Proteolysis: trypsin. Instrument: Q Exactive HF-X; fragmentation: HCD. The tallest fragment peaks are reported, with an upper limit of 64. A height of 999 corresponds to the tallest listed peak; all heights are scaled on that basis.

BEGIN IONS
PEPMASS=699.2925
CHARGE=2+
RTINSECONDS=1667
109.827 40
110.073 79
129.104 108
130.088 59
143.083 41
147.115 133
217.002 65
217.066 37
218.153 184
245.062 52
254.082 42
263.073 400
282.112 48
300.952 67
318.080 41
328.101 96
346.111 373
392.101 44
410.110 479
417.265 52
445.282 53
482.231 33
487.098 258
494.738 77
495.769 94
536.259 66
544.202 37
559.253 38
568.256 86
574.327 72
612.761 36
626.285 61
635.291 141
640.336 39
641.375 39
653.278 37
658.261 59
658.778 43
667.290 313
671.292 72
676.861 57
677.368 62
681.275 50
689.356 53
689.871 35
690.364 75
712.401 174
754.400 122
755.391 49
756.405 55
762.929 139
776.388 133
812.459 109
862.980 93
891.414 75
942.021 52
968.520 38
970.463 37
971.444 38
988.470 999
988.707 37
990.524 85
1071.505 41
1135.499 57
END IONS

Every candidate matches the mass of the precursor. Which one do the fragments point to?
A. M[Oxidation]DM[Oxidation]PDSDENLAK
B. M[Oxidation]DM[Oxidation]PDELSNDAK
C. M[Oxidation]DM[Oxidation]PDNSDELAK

Chosen: A (M[Oxidation]DM[Oxidation]PDSDENLAK). Counting the matched b and y ions gives 13 for A, 10 for B and 10 for C.

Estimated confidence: very high, 99%
Peaks accounted for: y1-H2O (129.104), y1-NH3 (130.088), y1 (147.115), y2 (218.153), b2-H2O (245.062), b2 (263.073), b3-CH4SO (346.111), b3-H2O (392.101), b3 (410.110), y4 (445.282), y9(2+) (494.738), y10-CH4SO(2+) (536.259), y10-H2O(2+) (559.253), y10(2+) (568.256), y5 (574.327), prec-CH4SO(2+) (667.290), y6 (689.356), y7 (776.388), y8 (891.414), y9-H2O (970.463), y9-NH3 (971.444), y9 (988.470), y10-CH4SO (1071.505), y10 (1135.499)